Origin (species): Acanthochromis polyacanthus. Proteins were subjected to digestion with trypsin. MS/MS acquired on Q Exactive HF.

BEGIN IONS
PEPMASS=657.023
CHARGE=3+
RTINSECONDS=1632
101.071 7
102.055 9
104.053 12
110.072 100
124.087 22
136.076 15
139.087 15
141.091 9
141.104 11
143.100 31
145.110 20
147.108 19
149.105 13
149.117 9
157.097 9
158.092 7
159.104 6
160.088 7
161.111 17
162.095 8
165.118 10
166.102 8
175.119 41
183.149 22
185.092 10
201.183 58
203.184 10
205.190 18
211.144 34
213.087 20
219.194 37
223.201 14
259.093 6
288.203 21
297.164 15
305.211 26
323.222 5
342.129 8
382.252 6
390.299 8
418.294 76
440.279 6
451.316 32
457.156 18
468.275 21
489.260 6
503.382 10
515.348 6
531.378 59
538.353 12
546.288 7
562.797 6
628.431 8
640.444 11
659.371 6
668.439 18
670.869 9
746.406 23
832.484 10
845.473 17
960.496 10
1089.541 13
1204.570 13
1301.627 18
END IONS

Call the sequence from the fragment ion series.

From precursor m/z 657.023 and charge 3+, the neutral mass comes to 1968.047 Da.

Starting from water plus a proton (19.018), the y series reads from the C-terminus:
y1 175.119: +156.101 = R
y2 288.203: +113.084 = L/I
y4 546.288: +258.085 = tentatively E + E
y5 659.371: +113.083 = L/I
y6 746.406: +87.035 = S
y7 845.473: +99.067 = V
y8 960.496: +115.023 = D
y9 1089.541: +129.045 = E
y10 1204.570: +115.029 = D
y11 1301.627: +97.057 = P
Beyond the last y ion, up to the whole peptide (MH+): 667.43 = a gap, left open

b series | from N-terminus | start H+ (1.007):
b1 418.294: +417.287 = L/I with the terminal +304.21
b2 531.378: +113.084 = L/I
b3 668.439: +137.061 = H

Together the steps give [+304.2054]-LLHPDEDVSL[258.085]LR, with each open stretch written as its mass. L stands for leucine or isoleucine, which have the same mass.

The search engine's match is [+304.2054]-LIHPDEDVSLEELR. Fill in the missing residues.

The gap of 258.085 is EE, calculated 258.085.
Calculated mass 1968.047 Da; observed 1968.047 Da.

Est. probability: 99%
Peak assignments:
| m/z | ion |
|---|---|
| 110.072 | imm(H) |
| 418.294 | b1 |
| 531.378 | b2 |
| 175.119 | y1 |
| 305.211 | tag ion |
| 746.406 | y6 |
| 288.203 | y2 |
| 213.087 | PD internal |
| 457.156 | PDED internal |
| 668.439 | b3 |
| 1301.627 | y11 |
| 845.473 | y7 |
| 1089.541 | y9 |
| 1204.570 | y10 |
| 640.444 | a3 |
| 960.496 | y8 |
| 185.092 | PD-CO internal |
| 503.382 | a2 |
| 102.055 | imm(E) |
| 342.129 | PDE internal |
| 390.299 | a1 |
| 158.092 | y1-NH3 |
| 546.288 | y4 |
| 659.371 | y5 |
| 562.797 | b7 2+ |
| 259.093 | EE internal |